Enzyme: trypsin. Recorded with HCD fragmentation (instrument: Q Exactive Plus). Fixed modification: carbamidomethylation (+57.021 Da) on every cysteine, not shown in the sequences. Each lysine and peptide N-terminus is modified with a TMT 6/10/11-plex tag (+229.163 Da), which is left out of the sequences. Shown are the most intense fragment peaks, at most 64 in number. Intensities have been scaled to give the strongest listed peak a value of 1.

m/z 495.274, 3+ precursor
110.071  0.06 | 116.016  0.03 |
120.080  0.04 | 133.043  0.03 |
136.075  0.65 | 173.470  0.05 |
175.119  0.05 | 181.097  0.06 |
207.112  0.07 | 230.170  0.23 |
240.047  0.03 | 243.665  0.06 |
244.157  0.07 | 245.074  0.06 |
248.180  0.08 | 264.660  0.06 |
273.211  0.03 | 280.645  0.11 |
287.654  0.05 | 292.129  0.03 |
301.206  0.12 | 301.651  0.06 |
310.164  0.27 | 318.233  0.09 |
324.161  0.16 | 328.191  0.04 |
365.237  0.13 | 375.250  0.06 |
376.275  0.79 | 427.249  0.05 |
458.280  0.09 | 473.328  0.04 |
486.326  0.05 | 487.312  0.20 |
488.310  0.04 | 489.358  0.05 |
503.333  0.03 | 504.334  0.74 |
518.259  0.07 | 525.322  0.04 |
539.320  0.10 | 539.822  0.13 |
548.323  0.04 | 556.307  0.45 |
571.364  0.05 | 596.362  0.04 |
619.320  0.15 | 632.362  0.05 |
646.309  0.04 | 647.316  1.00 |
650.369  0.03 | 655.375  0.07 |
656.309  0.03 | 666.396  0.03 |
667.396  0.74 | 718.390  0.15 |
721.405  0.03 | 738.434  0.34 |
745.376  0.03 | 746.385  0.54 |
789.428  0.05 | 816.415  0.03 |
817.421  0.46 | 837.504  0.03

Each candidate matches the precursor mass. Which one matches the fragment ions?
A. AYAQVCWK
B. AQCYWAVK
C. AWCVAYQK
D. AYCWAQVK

C fits best. Tally of matched b and y ions: 2 for A, 2 for B, 9 for C and 2 for D.

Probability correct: 0.99
Peaks accounted for: 133.04 (Imm-C(cam)), 136.08 (Imm-Y), 230.17 (whole tag), 244.16 (y2-NH3++), 273.21 (a1), 292.13 (int(YQ)), 301.21 (b1), 376.28 (y1), 486.33 (y2-H2O), 487.31 (y2-NH3), 504.33 (y2), 619.32 (a3), 647.32 (b3), 650.37 (y3-NH3), 667.40 (y3), 718.39 (a4), 721.41 (y4-NH3), 738.43 (y4), 746.39 (b4), 789.43 (a5), 817.42 (b5), 837.50 (y5)